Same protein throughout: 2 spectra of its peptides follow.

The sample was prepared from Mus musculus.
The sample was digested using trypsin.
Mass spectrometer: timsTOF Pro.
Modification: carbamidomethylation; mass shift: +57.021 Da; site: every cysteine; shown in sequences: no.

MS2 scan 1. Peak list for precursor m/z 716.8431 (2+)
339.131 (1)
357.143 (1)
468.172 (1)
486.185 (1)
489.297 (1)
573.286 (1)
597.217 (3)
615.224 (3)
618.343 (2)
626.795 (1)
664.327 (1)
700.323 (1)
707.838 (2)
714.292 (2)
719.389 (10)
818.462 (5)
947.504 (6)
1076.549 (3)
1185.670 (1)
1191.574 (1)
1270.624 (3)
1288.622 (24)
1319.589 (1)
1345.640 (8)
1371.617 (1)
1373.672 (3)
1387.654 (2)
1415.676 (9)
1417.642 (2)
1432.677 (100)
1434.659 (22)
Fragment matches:
339.131,b4-H2O+
357.143,b4+
468.172,b5-H2O+
486.185,b5+
489.297,y4+
597.217,b6-H2O+
615.224,b6+
618.343,y5+
664.327,y12-H2O++
707.838,precursor-H2O++
714.292,b7+
719.389,y6+
818.462,y7+
947.504,y8+
1076.549,y9+
1191.574,y10+
1270.624,y11-H2O+
1288.622,y11+
1345.640,y12+
1432.677,precursor+
ID: SGPDEEVTEDKVK
Probability correct: 0.99
Runners-up: nothing close

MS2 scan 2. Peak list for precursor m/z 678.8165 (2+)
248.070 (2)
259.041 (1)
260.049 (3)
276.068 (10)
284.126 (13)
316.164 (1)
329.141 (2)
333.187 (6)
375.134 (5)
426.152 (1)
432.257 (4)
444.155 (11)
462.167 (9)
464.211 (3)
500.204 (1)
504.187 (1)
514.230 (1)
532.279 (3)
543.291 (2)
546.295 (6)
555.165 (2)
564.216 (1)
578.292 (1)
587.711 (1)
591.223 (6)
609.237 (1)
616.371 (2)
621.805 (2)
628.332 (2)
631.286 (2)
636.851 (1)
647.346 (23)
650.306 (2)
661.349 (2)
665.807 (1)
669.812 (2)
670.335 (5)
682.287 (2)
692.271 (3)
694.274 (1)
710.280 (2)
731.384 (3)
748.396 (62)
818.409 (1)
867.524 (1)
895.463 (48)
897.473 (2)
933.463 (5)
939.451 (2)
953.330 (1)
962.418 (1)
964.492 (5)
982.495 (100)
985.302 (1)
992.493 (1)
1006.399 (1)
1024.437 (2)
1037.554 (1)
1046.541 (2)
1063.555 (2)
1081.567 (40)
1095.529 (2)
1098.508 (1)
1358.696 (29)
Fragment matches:
248.070,a2+
276.068,b2+
316.164,y3-NH3+
333.187,y3+
375.134,b3+
432.257,y4+
444.155,b4-H2O+
462.167,b4+
464.211,int FTTN
532.279,y10-H2O++
546.295,y5+
591.223,b5-H2O+
609.237,b5+
647.346,y6+
669.812,precursor-H2O++
682.287,a6+
692.271,b6-H2O+
710.280,b6+
748.396,y7+
895.463,y8+
964.492,y9-H2O+
982.495,y9+
1024.437,b9+
1063.555,y10-H2O+
1081.567,y10+
ID: DCVSFTTNVSAR
Probability correct: 0.99
Runners-up: nothing close

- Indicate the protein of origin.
  Ankyrin-3 (Ank3, G5E8K5).